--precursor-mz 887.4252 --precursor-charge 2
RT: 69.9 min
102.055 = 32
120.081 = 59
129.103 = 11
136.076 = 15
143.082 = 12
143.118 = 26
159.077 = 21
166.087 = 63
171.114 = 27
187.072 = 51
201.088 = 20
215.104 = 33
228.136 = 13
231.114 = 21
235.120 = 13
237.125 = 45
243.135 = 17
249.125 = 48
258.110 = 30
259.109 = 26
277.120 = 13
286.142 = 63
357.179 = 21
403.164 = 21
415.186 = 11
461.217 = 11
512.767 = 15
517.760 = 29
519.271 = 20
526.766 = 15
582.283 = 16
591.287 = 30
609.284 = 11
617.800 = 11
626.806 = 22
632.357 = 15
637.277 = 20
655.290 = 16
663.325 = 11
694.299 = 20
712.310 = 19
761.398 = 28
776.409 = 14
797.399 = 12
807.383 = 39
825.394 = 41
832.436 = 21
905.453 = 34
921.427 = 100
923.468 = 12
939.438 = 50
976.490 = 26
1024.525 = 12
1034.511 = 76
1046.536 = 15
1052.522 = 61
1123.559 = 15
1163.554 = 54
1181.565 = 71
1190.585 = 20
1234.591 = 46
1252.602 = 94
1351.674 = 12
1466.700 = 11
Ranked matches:
1. EFGSPHGINLEAVDAAF	99%
Monoisotopic mass: 1772.8370 Da
Precursor mass error: -0.6 ppm
Cleavages seen: 12 of 16
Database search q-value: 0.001
Species: Zalophus californianus
Fragment matches: 166.087 y1, 237.125 y2, 277.120 b2, 655.290 b6, 712.310 b7, 825.394 b8, 939.438 b9, 1052.522 b10, 526.766 b10(2+), 1181.565 b11, 591.287 b11(2+), 1252.602 b12, 626.806 b12(2+), 1351.674 b13, 1466.700 b14, 259.109 b2-18, 403.164 b4-18, 637.277 b6-18, 694.299 b7-18, 807.383 b8-18, 921.427 b9-18, 461.217 b9-18(2+), 1034.511 b10-18, 517.760 b10-18(2+), 1163.554 b11-18, 582.283 b11-18(2+), 1234.591 b12-18, 617.800 b12-18(2+), 102.055 a1, 249.125 a2, 797.399 a8, 1024.525 a10, 143.082 int AA, 143.118 int GI-28, 159.077 int DA-28, 171.114 int GI, 187.072 int DA, 201.088 int EA, 215.104 int VD, 228.136 int IN, 235.120 int PH, 243.135 int LE, 258.110 int DAA, 286.142 int AVD, 357.179 int NLE, 415.186 int EAVD, 519.271 int PHGIN, 632.357 int PHGINL, 120.081 imm(F)

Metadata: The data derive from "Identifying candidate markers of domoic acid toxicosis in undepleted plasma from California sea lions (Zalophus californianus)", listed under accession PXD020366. The sample was obtained from Zalophus californianus. Sample conditions: material: plasma, undepleted. The enzyme used for digestion was trypsin. The peptides were measured on Orbitrap Fusion Lumos.